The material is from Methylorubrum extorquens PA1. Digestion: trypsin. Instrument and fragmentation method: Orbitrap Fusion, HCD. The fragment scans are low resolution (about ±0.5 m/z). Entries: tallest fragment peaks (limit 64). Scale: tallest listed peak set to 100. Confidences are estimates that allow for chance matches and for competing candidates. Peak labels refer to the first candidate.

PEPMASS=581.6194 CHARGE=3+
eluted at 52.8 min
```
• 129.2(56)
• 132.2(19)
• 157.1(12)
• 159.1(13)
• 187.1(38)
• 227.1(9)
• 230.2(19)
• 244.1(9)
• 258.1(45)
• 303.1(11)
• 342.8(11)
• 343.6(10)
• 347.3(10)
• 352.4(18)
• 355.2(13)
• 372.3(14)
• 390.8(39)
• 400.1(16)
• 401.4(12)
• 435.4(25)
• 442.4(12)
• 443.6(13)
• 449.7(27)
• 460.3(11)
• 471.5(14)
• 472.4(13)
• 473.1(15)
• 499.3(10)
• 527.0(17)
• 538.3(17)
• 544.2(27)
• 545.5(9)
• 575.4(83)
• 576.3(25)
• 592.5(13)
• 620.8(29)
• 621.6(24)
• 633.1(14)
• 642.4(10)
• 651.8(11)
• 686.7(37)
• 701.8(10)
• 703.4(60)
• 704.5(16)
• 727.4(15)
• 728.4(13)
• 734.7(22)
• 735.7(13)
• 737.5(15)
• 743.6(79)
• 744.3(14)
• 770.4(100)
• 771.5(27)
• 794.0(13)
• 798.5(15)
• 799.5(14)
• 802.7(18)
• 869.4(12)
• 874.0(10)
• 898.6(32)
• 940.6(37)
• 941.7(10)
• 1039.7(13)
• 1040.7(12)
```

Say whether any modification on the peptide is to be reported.
No, none to report.

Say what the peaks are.
y(5) 544.2
y(7) 770.4
y(8) 898.6
y(8)(2+) 449.7
y(9)(2+) 499.3
y(10)(2+) 592.5
y(11)(2+) 620.8
y(12)(2+) 686.7
y(13)(2+) 743.6
b(2) 258.1
b(3) 372.3
y(1)-H2O 157.1
b(3)-NH3 355.2
a(2) 230.2
W immonium 159.1
y(7) M+1 771.5

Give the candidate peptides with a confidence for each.
AWNMGWVKPEPSANR (0.99)